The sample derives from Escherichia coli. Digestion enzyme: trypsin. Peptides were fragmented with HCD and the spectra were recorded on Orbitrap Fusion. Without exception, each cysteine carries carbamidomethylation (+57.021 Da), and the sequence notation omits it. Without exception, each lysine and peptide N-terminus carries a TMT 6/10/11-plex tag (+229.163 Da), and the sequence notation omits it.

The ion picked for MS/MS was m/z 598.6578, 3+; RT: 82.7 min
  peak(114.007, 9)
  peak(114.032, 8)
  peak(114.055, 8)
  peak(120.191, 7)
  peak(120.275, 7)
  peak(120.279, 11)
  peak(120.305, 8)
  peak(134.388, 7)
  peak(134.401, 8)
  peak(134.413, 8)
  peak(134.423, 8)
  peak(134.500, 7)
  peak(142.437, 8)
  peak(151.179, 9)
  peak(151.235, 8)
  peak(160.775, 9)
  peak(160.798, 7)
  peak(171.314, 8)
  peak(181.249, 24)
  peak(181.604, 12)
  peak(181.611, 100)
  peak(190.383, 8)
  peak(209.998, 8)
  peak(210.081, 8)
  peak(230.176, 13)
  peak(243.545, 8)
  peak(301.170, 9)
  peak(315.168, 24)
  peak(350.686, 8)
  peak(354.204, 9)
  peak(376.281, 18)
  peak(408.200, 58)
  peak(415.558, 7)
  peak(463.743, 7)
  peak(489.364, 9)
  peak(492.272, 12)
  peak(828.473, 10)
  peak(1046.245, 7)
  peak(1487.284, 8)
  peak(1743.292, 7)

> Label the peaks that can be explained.
376.281 -> y1 +K, 489.364 -> y2 +L, 492.272 -> b2 +FD, 315.168 -> b3^2 +H, 350.686 -> b4^2 +A, 408.200 -> b5^2 +D

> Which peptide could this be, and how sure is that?
FDHADIFDDLK (prob. 99%)